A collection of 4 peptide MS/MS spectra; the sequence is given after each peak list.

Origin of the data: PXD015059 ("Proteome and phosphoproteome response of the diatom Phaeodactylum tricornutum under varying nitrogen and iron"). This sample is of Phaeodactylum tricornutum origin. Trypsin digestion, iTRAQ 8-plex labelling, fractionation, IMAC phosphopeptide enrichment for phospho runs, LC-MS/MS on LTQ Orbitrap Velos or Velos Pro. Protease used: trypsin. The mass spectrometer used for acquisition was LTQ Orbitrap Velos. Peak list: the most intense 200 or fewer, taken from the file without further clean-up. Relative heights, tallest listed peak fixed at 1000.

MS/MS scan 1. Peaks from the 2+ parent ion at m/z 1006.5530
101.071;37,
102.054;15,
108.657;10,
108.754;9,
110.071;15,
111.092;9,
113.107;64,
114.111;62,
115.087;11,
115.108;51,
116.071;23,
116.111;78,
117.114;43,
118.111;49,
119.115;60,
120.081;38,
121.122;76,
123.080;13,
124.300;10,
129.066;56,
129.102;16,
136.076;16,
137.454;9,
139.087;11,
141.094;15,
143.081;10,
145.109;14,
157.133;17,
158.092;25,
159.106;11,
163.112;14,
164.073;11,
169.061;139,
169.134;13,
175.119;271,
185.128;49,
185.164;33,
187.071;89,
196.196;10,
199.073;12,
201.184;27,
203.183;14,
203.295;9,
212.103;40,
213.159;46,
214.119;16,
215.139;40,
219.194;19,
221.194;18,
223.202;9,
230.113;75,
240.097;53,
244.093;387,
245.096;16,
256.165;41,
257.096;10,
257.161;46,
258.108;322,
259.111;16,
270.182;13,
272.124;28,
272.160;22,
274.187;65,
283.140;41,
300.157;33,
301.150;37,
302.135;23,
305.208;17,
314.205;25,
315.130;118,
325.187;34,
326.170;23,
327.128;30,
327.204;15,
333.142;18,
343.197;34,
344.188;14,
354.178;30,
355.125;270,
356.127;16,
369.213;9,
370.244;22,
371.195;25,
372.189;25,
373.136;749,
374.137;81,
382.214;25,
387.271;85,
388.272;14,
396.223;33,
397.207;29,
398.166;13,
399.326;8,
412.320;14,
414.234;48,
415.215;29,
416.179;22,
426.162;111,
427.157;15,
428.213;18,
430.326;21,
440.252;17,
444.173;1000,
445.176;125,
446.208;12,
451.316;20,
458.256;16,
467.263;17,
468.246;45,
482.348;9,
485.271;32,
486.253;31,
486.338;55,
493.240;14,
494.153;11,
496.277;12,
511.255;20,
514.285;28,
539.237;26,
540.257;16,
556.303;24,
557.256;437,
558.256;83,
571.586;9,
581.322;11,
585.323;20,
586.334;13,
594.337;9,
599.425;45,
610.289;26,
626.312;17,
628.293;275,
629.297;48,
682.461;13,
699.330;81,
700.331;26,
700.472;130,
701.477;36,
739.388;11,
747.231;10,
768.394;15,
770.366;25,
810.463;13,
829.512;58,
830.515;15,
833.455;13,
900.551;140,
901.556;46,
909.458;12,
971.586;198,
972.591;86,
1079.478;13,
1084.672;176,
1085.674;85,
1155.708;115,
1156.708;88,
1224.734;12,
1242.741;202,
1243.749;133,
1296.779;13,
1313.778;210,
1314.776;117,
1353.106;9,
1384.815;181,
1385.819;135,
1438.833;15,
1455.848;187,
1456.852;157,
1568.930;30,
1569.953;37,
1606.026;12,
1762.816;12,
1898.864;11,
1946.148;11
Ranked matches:
- (ac)-SGADALAAASAIAAETLVIVR (confidence 99%)
Matched intensity: 85%
Taxon: Phaeodactylum tricornutum
Order taken from the database: S1-G2
Matched peaks:
| m/z | ion |
|---|---|
| 175.12 | y1+ |
| 274.19 | y2+ |
| 387.27 | y3+ |
| 486.34 | y4+ |
| 599.43 | y5+ |
| 700.47 | y6+ |
| 829.51 | y7+ |
| 900.55 | y8+ |
| 971.59 | y9+ |
| 1084.67 | y10+ |
| 1155.71 | y11+ |
| 1242.74 | y12+ |
| 1313.78 | y13+ |
| 1384.82 | y14+ |
| 1455.85 | y15+ |
| 1568.93 | y16+ |
| 187.07 | b2+ |
| 258.11 | b3+ |
| 373.14 | b4+ |
| 444.17 | b5+ |
| 557.26 | b6+ |
| 628.29 | b7+ |
| 699.33 | b8+ |
| 770.37 | b9+ |
| 158.09 | y1-NH3+ |
| 257.16 | y2-NH3+ |
| 370.24 | y3-NH3+ |
| 682.46 | y6-H2O+ |
| 1224.73 | y12-H2O+ |
| 1438.83 | y15-NH3+ |
| 169.06 | b2-H2O+ |
| 240.10 | b3-H2O+ |
| 355.13 | b4-H2O+ |
| 426.16 | b5-H2O+ |
| 102.05 | a1+ |
| 230.11 | a3+ |
| 416.18 | a5+ |
| 101.07 | int GA-CO |
| 115.09 | int AA-CO |
| 129.07 | int GA |
| 143.08 | int AA |
| 157.13 | int AL-CO |
| 185.13 | int AL |
| 185.16 | int LV-CO |
| 213.16 | int LV |
| 214.12 | int AAA |
| 215.14 | int TL |
| 244.09 | int GAD |
| 256.17 | int ALA |
| 272.12 | int AAE |
| 272.16 | int SAI |
| 300.16 | int DAL |
| 301.15 | int AAAS |
| 302.14 | int AET |
| 314.21 | int TLV |
| 315.13 | int GADA |
| 327.20 | int ALAA |
| 343.20 | int ASAI |
| 371.20 | int ADAL |
| 415.22 | int AETL |
| 113.11 | reporter |
| 114.11 | reporter |
| 115.11 | reporter |
| 116.11 | reporter |
| 117.11 | reporter |
| 118.11 | reporter |
| 119.12 | reporter |
| 121.12 | reporter |
| 245.10 | int GAD iso1 |
| 259.11 | b3+ iso1 |
| 356.13 | b4-H2O+ iso1 |
| 374.14 | b4+ iso1 |
| 388.27 | y3+ iso1 |
| 445.18 | b5+ iso1 |
| 558.26 | b6+ iso1 |
| 629.30 | b7+ iso1 |
| 700.33 | b8+ iso1 |
| 701.48 | y6+ iso1 |
| 830.52 | y7+ iso1 |
| 901.56 | y8+ iso1 |
| 972.59 | y9+ iso1 |
| 1085.67 | y10+ iso1 |
| 1156.71 | y11+ iso1 |
| 1243.75 | y12+ iso1 |
| 1314.78 | y13+ iso1 |
| 1385.82 | y14+ iso1 |
| 1456.85 | y15+ iso1 |

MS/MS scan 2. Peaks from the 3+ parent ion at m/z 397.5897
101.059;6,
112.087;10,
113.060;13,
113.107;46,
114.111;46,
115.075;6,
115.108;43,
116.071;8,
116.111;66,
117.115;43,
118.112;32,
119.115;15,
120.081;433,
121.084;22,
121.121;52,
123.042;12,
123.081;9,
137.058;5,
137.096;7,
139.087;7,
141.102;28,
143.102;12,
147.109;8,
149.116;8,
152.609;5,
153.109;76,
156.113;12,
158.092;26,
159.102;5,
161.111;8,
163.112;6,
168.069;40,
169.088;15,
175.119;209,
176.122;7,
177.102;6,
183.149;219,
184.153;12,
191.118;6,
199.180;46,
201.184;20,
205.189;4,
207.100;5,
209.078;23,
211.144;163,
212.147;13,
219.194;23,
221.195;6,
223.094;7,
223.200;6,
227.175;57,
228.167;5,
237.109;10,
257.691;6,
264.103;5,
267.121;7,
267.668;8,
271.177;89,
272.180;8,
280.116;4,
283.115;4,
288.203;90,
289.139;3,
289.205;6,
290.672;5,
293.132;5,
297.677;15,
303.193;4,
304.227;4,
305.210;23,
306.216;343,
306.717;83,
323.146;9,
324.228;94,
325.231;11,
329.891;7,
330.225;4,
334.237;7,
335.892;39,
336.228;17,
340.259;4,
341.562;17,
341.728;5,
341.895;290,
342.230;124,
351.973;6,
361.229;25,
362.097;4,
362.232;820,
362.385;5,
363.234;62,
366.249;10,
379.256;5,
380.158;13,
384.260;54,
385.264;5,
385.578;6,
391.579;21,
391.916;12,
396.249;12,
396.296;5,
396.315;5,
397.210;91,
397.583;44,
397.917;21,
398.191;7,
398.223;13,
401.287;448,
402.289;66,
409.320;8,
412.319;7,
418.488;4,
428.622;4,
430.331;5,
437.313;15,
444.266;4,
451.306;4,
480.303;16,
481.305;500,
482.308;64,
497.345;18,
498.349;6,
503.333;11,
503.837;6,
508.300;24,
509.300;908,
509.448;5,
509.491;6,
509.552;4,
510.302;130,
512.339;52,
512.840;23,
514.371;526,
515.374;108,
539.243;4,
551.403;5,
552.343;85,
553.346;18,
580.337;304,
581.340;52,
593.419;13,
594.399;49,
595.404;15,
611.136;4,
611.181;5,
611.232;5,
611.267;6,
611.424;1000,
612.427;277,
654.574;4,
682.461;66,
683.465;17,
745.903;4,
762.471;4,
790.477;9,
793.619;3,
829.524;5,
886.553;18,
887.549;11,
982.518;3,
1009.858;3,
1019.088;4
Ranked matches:
- (itraq8)-GFAPLLLR (confidence 99%)
Matched intensity: 77%
Taxon: Phaeodactylum tricornutum
Order taken from the database: none
Matched peaks:
| m/z | ion |
|---|---|
| 175.12 | y1+ |
| 288.20 | y2+ |
| 401.29 | y3+ |
| 514.37 | y4+ |
| 257.69 | y4++ |
| 611.42 | y5+ |
| 306.22 | y5++ |
| 682.46 | y6+ |
| 829.52 | y7+ |
| 362.23 | b1+ |
| 509.30 | b2+ |
| 580.34 | b3+ |
| 790.48 | b5+ |
| 158.09 | y1-NH3+ |
| 271.18 | y2-NH3+ |
| 384.26 | y3-NH3+ |
| 497.35 | y4-NH3+ |
| 594.40 | y5-NH3+ |
| 334.24 | a1+ |
| 481.31 | a2+ |
| 552.34 | a3+ |
| 183.15 | int PL-CO |
| 199.18 | int LL-CO |
| 211.14 | int PL |
| 227.18 | int LL |
| 324.23 | int PLL |
| 340.26 | int LLL |
| 437.31 | int PLLL |
| 112.09 | R-NH3 immonium |
| 305.21 | cleaved tag |
| 113.11 | reporter |
| 114.11 | reporter |
| 115.11 | reporter |
| 116.11 | reporter |
| 117.12 | reporter |
| 118.11 | reporter |
| 119.12 | reporter |
| 121.12 | reporter |
| 176.12 | y1+ iso1 |
| 184.15 | int PL-CO iso1 |
| 212.15 | int PL iso1 |
| 272.18 | y2-NH3+ iso1 |
| 289.21 | y2+ iso1 |
| 306.72 | y5++ iso1 |
| 325.23 | int PLL iso1 |
| 363.23 | b1+ iso1 |
| 385.26 | y3-NH3+ iso1 |
| 402.29 | y3+ iso1 |
| 482.31 | a2+ iso1 |
| 498.35 | y4-NH3+ iso1 |
| 515.37 | y4+ iso1 |
| 553.35 | a3+ iso1 |
| 581.34 | b3+ iso1 |
| 595.40 | y5-NH3+ iso1 |
| 612.43 | y5+ iso1 |
| 683.47 | y6+ iso1 |

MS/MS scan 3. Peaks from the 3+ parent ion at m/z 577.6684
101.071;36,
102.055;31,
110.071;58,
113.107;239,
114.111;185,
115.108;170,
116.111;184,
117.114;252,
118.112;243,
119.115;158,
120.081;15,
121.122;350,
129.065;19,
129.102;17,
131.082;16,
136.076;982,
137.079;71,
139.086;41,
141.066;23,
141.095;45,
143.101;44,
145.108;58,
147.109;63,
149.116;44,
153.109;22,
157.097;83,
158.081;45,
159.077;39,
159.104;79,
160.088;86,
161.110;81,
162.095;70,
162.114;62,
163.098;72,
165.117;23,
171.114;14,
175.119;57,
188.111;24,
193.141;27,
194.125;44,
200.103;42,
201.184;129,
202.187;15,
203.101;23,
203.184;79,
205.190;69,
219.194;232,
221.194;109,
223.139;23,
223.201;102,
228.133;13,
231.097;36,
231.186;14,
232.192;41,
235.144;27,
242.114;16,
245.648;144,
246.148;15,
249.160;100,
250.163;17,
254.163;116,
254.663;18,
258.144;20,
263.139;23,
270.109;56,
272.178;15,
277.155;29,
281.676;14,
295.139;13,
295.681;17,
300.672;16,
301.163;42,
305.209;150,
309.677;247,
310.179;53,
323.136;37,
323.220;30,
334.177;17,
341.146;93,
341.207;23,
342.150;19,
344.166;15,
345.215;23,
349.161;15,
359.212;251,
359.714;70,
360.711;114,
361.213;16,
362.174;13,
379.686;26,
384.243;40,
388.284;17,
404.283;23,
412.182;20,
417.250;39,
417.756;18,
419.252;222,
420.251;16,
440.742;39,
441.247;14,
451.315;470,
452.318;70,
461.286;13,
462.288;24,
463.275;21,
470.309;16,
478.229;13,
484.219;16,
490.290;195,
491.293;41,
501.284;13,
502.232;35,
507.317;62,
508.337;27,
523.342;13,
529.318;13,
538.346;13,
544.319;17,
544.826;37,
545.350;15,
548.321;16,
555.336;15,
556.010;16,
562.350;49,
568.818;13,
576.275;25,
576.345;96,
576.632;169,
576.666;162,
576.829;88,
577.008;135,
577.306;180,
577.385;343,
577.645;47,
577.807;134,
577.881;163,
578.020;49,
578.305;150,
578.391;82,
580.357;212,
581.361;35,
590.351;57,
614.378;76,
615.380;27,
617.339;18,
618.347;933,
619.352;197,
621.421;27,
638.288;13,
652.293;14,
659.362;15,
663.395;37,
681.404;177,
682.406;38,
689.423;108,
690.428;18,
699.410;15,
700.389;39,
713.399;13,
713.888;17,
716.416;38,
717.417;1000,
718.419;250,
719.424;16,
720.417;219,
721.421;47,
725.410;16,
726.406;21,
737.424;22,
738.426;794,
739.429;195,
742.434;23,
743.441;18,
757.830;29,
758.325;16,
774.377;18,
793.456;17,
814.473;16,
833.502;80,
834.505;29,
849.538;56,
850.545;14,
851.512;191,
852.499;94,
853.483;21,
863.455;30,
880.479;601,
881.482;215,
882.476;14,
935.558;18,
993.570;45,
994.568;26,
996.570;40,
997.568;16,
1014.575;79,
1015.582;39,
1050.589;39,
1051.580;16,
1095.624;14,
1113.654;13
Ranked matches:
- (itraq8)-NAQVYIGTEK(itraq8) (confidence 99%)
Matched intensity: 62%
Taxon: Phaeodactylum tricornutum
Order taken from the database: none
Matched peaks:
| m/z | ion |
|---|---|
| 451.32 | y1+ |
| 580.36 | y2+ |
| 681.40 | y3+ |
| 341.21 | y3++ |
| 738.43 | y4+ |
| 851.51 | y5+ |
| 1014.58 | y6+ |
| 1113.65 | y7+ |
| 419.25 | b1+ |
| 490.29 | b2+ |
| 618.35 | b3+ |
| 717.42 | b4+ |
| 880.48 | b5+ |
| 993.57 | b6+ |
| 1050.59 | b7+ |
| 562.35 | y2-H2O+ |
| 281.68 | y2-H2O++ |
| 663.40 | y3-H2O+ |
| 720.42 | y4-H2O+ |
| 360.71 | y4-H2O++ |
| 833.50 | y5-H2O+ |
| 417.25 | y5-H2O++ |
| 996.57 | y6-H2O+ |
| 1095.62 | y7-H2O+ |
| 548.32 | y7-H2O++ |
| 699.41 | b4-H2O+ |
| 700.39 | b4-NH3+ |
| 863.46 | b5-NH3+ |
| 590.35 | a3+ |
| 689.42 | a4+ |
| 131.08 | int GT-CO |
| 141.07 | int GT-H2O |
| 159.08 | int GT |
| 200.10 | int AQ |
| 203.10 | int TE-CO |
| 228.13 | int QV |
| 231.10 | int TE |
| 235.14 | int VY-CO |
| 249.16 | int YI-CO |
| 263.14 | int VY |
| 277.16 | int YI |
| 334.18 | int YIG |
| 101.07 | Q immonium |
| 102.06 | E immonium |
| 136.08 | Y immonium |
| 305.21 | cleaved tag |
| 113.11 | reporter |
| 114.11 | reporter |
| 115.11 | reporter |
| 116.11 | reporter |
| 117.11 | reporter |
| 118.11 | reporter |
| 119.12 | reporter |
| 121.12 | reporter |
| 137.08 | Y immonium iso1 |
| 250.16 | int YI-CO iso1 |
| 361.21 | y4-H2O++ iso1 |
| 417.76 | y5-H2O++ iso1 |
| 420.25 | b1+ iso1 |
| 452.32 | y1+ iso1 |
| 491.29 | b2+ iso1 |
| 581.36 | y2+ iso1 |
| 619.35 | b3+ iso1 |
| 682.41 | y3+ iso1 |
| 690.43 | a4+ iso1 |
| 718.42 | b4+ iso1 |
| 719.42 | b4+ iso2 |
| 721.42 | y4-H2O+ iso1 |
| 739.43 | y4+ iso1 |
| 834.51 | y5-H2O+ iso1 |
| 881.48 | b5+ iso1 |
| 994.57 | b6+ iso1 |
| 997.57 | y6-H2O+ iso1 |
| 1015.58 | y6+ iso1 |

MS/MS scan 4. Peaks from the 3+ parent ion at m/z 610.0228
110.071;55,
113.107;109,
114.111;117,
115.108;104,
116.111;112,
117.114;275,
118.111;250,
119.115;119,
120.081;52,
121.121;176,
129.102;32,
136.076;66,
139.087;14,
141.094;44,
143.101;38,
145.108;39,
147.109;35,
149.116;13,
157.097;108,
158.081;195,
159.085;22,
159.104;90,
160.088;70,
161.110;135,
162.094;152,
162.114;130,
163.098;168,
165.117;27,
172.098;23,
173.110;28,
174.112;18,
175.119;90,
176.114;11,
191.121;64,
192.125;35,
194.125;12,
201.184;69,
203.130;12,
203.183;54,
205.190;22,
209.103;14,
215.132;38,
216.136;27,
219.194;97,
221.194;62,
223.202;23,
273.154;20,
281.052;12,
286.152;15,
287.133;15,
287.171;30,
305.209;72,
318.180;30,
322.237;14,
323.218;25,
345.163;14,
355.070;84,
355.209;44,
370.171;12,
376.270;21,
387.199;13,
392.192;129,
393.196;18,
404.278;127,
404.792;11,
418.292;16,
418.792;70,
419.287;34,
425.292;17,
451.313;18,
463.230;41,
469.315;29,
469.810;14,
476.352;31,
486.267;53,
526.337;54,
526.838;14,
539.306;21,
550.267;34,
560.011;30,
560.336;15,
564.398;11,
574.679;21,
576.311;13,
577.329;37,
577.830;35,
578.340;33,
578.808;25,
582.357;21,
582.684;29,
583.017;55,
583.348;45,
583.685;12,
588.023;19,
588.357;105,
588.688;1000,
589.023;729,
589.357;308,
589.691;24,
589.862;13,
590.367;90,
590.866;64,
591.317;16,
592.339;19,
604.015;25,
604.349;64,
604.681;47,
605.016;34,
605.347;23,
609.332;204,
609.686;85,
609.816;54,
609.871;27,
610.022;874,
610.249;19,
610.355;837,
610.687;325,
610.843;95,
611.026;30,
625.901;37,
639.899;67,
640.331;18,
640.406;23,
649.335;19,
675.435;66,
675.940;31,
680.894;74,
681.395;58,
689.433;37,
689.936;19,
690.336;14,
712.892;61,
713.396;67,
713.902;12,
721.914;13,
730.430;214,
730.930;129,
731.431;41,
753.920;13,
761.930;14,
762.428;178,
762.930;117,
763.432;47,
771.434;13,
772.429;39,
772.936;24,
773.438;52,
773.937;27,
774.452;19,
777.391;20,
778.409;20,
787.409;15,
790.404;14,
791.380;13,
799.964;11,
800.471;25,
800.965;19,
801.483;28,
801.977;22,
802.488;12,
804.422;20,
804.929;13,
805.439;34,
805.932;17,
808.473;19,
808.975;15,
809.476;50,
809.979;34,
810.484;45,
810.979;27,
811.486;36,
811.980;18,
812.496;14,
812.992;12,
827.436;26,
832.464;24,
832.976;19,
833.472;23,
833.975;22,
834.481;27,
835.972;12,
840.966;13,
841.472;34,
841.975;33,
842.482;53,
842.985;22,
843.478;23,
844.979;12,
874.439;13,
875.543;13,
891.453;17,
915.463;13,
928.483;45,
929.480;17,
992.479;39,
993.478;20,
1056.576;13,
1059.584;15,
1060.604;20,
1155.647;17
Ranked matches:
- (itraq8)-VK(itraq8)TNQVVM(ox)ER (confidence 90%)
Matched intensity: 53%
Taxon: Phaeodactylum tricornutum
Order taken from the database: M8-E9
Matched peaks:
| m/z | ion |
|---|---|
| 175.12 | y1+ |
| 550.27 | y4+ |
| 649.34 | y5+ |
| 777.39 | y6+ |
| 992.48 | y8+ |
| 712.89 | y9++ |
| 404.28 | b1+ |
| 418.79 | b2++ |
| 469.32 | b3++ |
| 526.34 | b4++ |
| 639.90 | b6++ |
| 689.43 | b7++ |
| 286.15 | y2-H2O+ |
| 287.13 | y2-NH3+ |
| 387.20 | y3-CH4SO+ |
| 486.27 | y4-CH4SO+ |
| 713.40 | y6-CH4SO+ |
| 827.44 | y7-CH4SO+ |
| 928.48 | y8-CH4SO+ |
| 680.89 | y9-CH4SO++ |
| 588.69 | parent-CH4SO+++ |
| 604.02 | parent-H2O+++ |
| 604.35 | parent-NH3+++ |
| 610.02 | parent+++ |
| 305.21 | cleaved tag |
| 113.11 | reporter |
| 114.11 | reporter |
| 115.11 | reporter |
| 116.11 | reporter |
| 117.11 | reporter |
| 118.11 | reporter |
| 119.12 | reporter |
| 121.12 | reporter |
| 526.84 | b4++ iso1 |
| 589.02 | parent-CH4SO+++ iso1 |
| 589.36 | parent-CH4SO+++ iso2 |
| 589.69 | parent-CH4SO+++ iso3 |
| 604.68 | parent-NH3+++ iso1 |
| 605.02 | parent-NH3+++ iso2 |
| 605.35 | parent-NH3+++ iso3 |
| 610.36 | parent+++ iso1 |
| 610.69 | parent+++ iso2 |
| 611.03 | parent+++ iso3 |
| 640.41 | b6++ iso1 |
| 681.40 | y9-CH4SO++ iso1 |
| 689.94 | b7++ iso1 |
| 929.48 | y8-CH4SO+ iso1 |
| 993.48 | y8+ iso1 |